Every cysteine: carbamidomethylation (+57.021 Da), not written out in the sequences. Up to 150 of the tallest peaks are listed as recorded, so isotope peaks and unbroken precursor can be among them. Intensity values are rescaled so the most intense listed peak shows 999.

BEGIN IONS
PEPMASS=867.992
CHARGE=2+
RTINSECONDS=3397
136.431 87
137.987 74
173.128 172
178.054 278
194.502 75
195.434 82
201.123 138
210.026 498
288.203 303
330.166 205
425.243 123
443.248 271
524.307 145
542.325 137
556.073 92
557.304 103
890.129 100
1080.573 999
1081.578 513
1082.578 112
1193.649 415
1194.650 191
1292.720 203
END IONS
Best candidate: TVELVLPANLQPGDLR
Probability: 0.90
Could also be: -
Modifications: none | Molecular formula: C77H131N21O24 | Calculated monoisotopic mass: 1733.9676 Da | Matched intensity: 76% | Backbone bonds with an ion: 7 of 15 | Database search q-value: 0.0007 | Peptide ends: one end was not made by the enzyme
Identified fragments: [(173.13, "a2+"), (201.12, "b2+"), (288.20, "y2+"), (330.17, "b3+"), (425.24, "b4-H2O+"), (443.25, "b4+"), (524.31, "b5-H2O+"), (542.33, "b5+"), (557.30, "y5+"), (1080.57, "y10+"), (1081.58, "y10+ iso1"), (1082.58, "y10+ iso2"), (1193.65, "y11+"), (1194.65, "y11+ iso1"), (1292.72, "y12+")]

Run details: Digest: trypsin. Fragment spectra were generated by HCD and measured on Q Exactive.